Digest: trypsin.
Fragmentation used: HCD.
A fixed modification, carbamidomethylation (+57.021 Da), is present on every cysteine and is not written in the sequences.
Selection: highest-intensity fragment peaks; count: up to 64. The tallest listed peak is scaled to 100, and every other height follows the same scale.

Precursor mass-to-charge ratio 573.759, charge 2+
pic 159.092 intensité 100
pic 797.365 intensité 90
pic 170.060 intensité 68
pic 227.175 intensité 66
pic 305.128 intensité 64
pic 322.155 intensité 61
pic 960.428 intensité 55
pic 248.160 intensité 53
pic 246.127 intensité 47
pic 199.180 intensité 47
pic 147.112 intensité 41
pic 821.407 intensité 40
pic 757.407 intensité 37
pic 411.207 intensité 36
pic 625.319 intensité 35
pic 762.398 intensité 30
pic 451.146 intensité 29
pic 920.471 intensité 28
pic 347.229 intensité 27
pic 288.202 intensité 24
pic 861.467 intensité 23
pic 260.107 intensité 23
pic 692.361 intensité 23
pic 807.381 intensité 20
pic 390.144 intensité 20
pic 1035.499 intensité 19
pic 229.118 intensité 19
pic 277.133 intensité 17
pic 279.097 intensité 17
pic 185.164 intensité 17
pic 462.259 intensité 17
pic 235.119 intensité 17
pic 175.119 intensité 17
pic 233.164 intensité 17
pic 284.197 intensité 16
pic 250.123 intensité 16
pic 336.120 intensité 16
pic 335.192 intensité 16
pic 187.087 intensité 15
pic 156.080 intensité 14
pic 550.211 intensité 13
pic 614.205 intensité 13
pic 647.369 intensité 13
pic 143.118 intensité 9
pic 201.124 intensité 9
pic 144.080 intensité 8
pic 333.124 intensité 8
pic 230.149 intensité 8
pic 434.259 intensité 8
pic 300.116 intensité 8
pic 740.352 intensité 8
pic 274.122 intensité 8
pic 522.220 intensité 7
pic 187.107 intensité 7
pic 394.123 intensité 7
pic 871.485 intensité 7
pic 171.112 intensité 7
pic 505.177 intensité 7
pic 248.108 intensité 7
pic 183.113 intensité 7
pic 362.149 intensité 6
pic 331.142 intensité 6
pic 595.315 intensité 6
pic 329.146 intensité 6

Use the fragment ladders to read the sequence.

Neutral mass 1145.503 Da (precursor m/z 573.759, 2+).

y ladder, starting at 19.018 for water plus a proton, read from the C-terminus:
y1 147.112: +128.094 = K
y2 248.160: +101.048 = T
y3 347.229: +99.069 = V
y4 462.259: +115.030 = D
y5 625.319: +163.060 = Y
y6 740.352: +115.033 = D
y7 797.365: +57.013 = G
y8 960.428: +163.063 = Y
What is left from the last y ion to MH+: 186.08 = W

The peptide WYGDYDVTK is the match, with a theoretical mass of 1145.503 Da.

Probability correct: 99%
What each peak is: 159.092 W immonium; 797.365 y7+; 322.155 a2+; 960.428 y8+; 248.160 y2+; 147.112 y1+; 625.319 y5+; 451.146 GDYD internal; 347.229 y3+; 462.259 y4+; 336.120 YGD internal; 230.149 y2-H2O+; 740.352 y6+; 394.123 DYD internal